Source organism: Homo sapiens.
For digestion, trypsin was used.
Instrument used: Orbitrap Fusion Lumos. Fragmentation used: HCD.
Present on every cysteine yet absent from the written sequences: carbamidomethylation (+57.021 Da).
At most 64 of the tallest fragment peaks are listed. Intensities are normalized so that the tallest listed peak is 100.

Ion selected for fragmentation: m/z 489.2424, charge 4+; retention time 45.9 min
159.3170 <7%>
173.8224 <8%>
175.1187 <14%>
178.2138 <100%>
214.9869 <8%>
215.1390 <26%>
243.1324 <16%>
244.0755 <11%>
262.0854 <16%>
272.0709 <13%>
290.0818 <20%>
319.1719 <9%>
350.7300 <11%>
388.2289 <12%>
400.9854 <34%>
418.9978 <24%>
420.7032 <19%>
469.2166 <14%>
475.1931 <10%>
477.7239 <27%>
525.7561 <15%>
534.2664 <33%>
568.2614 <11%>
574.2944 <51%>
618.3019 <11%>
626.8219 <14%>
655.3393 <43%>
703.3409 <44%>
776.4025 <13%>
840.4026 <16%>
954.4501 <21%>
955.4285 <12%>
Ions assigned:
175.1187	y1
215.1390	a2
243.1324	b2
262.0854	int(EC-CO)
272.0709	int(EC-H2O)
290.0818	int(EC)
388.2289	y3
420.7032	y7++
469.2166	y8-NH3++
477.7239	y8++
525.7561	y9-NH3++
534.2664	y9++
574.2944	y5
655.3393	y10++
703.3409	y6
776.4025	y12++
840.4026	y7
954.4501	y8
Proposed peptides:
  IECEIK[GG]INHEGEVNR (99%)
Matched intensity: 60%; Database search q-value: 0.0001; Taxon: Homo sapiens; Observed mass: 1952.940 Da; Order not shown by the fragments: I1-E2, E4-I5, G11-E12, V13-N14